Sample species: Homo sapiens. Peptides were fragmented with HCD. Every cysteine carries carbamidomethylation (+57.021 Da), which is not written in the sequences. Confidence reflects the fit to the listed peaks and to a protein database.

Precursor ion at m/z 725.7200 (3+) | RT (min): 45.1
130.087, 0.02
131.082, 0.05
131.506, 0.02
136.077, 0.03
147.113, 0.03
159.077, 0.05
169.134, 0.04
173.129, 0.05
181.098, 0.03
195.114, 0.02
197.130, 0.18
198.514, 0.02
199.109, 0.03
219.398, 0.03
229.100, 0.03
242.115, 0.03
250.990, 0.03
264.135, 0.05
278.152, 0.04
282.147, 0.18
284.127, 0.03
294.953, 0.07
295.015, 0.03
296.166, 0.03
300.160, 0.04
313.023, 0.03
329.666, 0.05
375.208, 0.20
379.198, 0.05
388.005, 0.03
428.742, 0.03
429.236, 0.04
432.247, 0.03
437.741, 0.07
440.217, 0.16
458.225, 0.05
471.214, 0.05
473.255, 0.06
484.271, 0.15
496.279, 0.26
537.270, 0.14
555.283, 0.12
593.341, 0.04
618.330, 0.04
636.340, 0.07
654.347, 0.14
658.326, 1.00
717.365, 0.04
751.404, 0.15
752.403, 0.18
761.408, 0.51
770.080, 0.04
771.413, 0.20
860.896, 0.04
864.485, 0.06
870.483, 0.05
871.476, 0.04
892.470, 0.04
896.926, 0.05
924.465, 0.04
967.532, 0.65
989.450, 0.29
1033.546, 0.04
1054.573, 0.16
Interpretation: SAPTTPVPPTTASPVIPGEPMK 0.99
Mods: none | Explained intensity: 73% | Cleavages seen: 13 of 21 | Protein: Circadian-associated transcriptional repressor (CIART, Q8N365) | Species: Homo sapiens | Observed mass: 2174.138 Da | Order not fixed by the main ion series: S1-A2, P3-T5, P9-A12, P17-E19
Peak labels: y1-NH3 (130.087); a2 (131.082); y1 (147.113); b2 (159.077); PV-CO internal (169.134); PT-H2O internal (181.098); PP internal (195.114); PV internal (197.130); PT internal (199.109); PM internal (229.100); y2 (278.152); PGE internal (284.127); y6++ (329.666); y3 (375.208); b5-H2O (440.217); b5 (458.225); y9++ (484.271); PTTPV internal (496.279); b6-H2O (537.270); b6 (555.283); b7-H2O (636.340); b7 (654.347); y6 (658.326); b8 (751.404); y15-H2O++ (752.403); y15++ (761.408); y7 (771.413); y8 (870.483); y9 (967.532); y10 (1054.573)